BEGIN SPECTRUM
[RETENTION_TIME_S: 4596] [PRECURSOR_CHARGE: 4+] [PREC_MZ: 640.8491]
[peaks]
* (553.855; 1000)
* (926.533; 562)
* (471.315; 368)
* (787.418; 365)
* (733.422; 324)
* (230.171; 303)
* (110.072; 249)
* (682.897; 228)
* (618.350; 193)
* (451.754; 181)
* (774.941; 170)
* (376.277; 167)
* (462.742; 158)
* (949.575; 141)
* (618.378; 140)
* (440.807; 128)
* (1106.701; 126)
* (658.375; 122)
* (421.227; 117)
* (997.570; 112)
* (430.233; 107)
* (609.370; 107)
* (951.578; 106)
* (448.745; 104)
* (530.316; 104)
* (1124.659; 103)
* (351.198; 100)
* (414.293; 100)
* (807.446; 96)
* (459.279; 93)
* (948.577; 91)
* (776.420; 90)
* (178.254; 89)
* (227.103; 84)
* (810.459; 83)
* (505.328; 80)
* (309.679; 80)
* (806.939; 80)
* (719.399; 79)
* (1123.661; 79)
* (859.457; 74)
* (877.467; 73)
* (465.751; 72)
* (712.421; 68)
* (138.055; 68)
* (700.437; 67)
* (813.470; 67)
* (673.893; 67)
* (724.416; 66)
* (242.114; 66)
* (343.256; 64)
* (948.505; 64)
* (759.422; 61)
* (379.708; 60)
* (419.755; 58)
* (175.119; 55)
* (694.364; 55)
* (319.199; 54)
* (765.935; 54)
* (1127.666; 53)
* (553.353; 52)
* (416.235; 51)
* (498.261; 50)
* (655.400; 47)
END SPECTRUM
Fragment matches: 553.855 y5++, 471.315 b3, 733.422 y8++, 230.171 tag ion, 682.897 y7++, 618.350 b4, 774.941 y9-CH4SO++, 376.277 y1, 618.378 y6++, 440.807 y3++, 1106.701 y5, 609.370 y6-H2O++, 414.293 b2, 807.446 y9++ iso1, 776.420 b6, 227.103 EP internal, 505.328 y4++, 806.939 y9++, 719.399 b5, 859.457 b7-H2O, 877.467 b7, 712.421 b6-CH4SO, 813.470 b7-CH4SO, 673.893 y7-H2O++, 724.416 y8-H2O++, 343.256 b1, 948.505 b8, 655.400 b5-CH4SO
Top candidate: (+229.16)-LAGM(+15.99)TGTAM(+15.99)TEEPEFK(+229.16)K(+229.16)
Match confidence: high
Could also be: none
Modified residues: a TMT 6/10/11-plex tag on the N-terminus, oxidation on M4, oxidation on M9, a TMT 6/10/11-plex tag on K16 and a TMT 6/10/11-plex tag on K17; Formula: C103[13C]12H189N22[15N]3O35S2; Calculated monoisotopic mass: 2559.3533 Da; Precursor error: +5.5 ppm; Cleavages seen: 15 of 16; Protein match: Protein translocase subunit SecA (secA, Q24MT3); Species: Desulfitobacterium hafniense; Stretches of unproven order: F15-K16

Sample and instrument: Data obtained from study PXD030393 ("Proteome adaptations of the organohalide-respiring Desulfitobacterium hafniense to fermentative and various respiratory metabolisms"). The sample is from Desulfitobacterium hafniense DCB-2. Sample conditions: strain: DCB-2; material: cells; extract: OFF-Gel peptide fraction; fraction: 03. Proteins were cut into peptides with trypsin. Instrument and fragmentation method: Orbitrap Fusion Lumos, HCD.